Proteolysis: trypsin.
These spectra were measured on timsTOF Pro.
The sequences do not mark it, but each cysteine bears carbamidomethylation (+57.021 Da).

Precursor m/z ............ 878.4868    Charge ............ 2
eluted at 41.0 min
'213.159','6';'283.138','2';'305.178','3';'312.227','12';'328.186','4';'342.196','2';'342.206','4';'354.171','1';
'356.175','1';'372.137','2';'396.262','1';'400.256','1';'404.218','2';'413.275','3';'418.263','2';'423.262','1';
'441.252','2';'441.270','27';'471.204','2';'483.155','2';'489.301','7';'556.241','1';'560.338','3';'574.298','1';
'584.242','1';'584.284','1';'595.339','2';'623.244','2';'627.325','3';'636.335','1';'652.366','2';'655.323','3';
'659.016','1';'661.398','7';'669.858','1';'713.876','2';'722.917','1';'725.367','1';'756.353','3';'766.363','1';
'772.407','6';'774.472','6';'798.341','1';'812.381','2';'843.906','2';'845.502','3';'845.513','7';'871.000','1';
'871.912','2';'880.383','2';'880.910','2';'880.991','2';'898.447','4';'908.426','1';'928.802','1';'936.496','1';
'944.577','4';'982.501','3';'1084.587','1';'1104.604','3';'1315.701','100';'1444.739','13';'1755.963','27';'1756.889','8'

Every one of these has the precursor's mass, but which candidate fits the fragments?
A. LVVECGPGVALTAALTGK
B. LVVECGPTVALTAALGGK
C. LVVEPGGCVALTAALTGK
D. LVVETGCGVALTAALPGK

C, i.e. LVVEPGGCVALTAALTGK.

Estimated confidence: 0.99
Peaks accounted for: 305.178 is y(3), 418.263 is y(4), 489.301 is y(5), 560.338 is y(6), 774.472 is y(8), 845.513 is y(9), 423.262 is y(9)^2, 944.577 is y(10), 1104.604 is y(11), 1315.701 is y(14), 1444.739 is y(15), 772.407 is y(16)^2, 213.159 is b(2), 312.227 is b(3), 441.270 is b(4), 595.339 is b(6), 652.366 is b(7), 812.381 is b(8), 982.501 is b(10), 400.256 is y(4)-18, 713.876 is y(15)-18^2, 413.275 is a(4), 1755.963 is precursor, 328.186 is int VVE, 471.204 is int PGGCV